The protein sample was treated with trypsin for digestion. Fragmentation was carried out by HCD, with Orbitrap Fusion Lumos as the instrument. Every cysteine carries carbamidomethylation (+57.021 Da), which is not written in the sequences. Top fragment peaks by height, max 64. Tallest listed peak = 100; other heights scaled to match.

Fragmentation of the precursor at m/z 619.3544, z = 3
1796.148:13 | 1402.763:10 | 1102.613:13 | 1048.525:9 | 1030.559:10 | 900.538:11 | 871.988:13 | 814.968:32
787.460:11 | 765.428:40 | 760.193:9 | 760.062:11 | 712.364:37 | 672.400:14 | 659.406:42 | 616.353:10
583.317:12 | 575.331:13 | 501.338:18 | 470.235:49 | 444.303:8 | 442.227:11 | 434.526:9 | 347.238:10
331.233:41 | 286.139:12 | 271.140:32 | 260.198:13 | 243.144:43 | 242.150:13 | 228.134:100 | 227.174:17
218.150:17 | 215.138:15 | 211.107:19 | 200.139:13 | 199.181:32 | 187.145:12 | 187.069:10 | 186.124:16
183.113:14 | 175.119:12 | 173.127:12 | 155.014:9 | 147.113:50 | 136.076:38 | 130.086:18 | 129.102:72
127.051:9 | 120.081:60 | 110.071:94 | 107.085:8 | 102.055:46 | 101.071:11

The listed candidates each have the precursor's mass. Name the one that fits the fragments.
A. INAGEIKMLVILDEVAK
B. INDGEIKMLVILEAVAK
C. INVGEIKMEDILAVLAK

Answer: C

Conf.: 0.99
Fragment annotation: 102.06 = immonium E, 129.10 = y1-18, 130.09 = y1-17, 147.11 = y1, 200.14 = a2, 211.11 = b2-17, 218.15 = y2, 228.13 = b2, 271.14 = internal NVG, 286.14 = internal VGE, 331.23 = y3, 501.34 = y5, 672.40 = y12^2+, 765.43 = y14^2+, 814.97 = y15^2+, 871.99 = y16^2+, 1102.61 = y10